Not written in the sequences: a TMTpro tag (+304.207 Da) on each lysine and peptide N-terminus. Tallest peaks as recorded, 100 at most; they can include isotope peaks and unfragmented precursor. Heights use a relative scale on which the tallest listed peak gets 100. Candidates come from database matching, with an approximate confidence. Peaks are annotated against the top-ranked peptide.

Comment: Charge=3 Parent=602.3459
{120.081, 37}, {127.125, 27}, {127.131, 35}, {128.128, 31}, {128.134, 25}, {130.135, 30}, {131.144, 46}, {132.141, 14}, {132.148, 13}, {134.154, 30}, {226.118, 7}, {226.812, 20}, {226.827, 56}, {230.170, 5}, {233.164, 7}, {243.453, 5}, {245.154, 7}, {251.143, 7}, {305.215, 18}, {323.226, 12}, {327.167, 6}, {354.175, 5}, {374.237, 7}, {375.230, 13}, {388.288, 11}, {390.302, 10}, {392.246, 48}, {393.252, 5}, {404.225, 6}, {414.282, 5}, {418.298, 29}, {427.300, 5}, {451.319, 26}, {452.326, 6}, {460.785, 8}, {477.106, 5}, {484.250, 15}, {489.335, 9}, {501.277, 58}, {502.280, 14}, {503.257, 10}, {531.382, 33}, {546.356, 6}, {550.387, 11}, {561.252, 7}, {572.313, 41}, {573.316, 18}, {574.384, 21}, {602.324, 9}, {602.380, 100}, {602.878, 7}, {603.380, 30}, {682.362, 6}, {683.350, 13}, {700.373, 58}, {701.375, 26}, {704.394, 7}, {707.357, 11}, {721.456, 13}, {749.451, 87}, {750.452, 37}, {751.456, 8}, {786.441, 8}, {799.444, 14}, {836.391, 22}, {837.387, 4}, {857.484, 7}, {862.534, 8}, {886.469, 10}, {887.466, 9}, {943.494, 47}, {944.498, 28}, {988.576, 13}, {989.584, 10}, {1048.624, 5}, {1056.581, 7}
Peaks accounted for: y4 404.225 | y5 501.277 | y5++ 251.143 | y6 572.313 | y7 700.373 | y8 799.444 | y9 886.469 | y10 943.494 | y11 1056.581 | b1 392.246 | b4 749.451 | b5 862.534 | y5-NH3 484.250 | y7-H2O 682.362 | y7-NH3 683.350 | b7-H2O 988.576 | a3 574.384 | a4 721.456 | internal-APG 226.118 | internal-PGAT 327.167 | internal-QAPG 354.175 | Imm-F 120.081 | whole tag 305.215 | reporter ion 127.125 | reporter ion 127.131 | reporter ion 128.128 | reporter ion 128.134 | reporter ion 130.135 | reporter ion 131.144 | reporter ion 132.141 | reporter ion 132.148 | reporter ion 134.154 | b1 iso1 393.252 | y5 iso1 502.280 | y6 iso1 573.316 | y7 iso1 701.375 | b4 iso1 750.452 | b4 iso2 751.456 | y9 iso1 887.466 | y10 iso1 944.498 | b7-H2O iso1 989.584
ID: SPIFLGSVQAPGATR
Confidence in the match: 99%
Calculated monoisotopic mass: 1804.0168 Da; Mass error: -0.5 ppm; Share of listed intensity explained: 64%; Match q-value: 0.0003; Taxon: Bdellovibrio bacteriovorus

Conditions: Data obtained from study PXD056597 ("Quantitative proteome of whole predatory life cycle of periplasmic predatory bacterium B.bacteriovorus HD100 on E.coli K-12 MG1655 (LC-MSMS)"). Organism(s): Bdellovibrio bacteriovorus HD100. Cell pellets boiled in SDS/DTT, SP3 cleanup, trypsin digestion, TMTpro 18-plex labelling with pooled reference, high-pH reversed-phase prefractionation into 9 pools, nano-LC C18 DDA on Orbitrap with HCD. Sample details: strain: HD100 and K-12 MG1655; material: cell pellet; genotype: wild type; medium: Ca/HEPES buffer. Proteolytic enzyme: trypsin. Instrument | Orbitrap Fusion Lumos.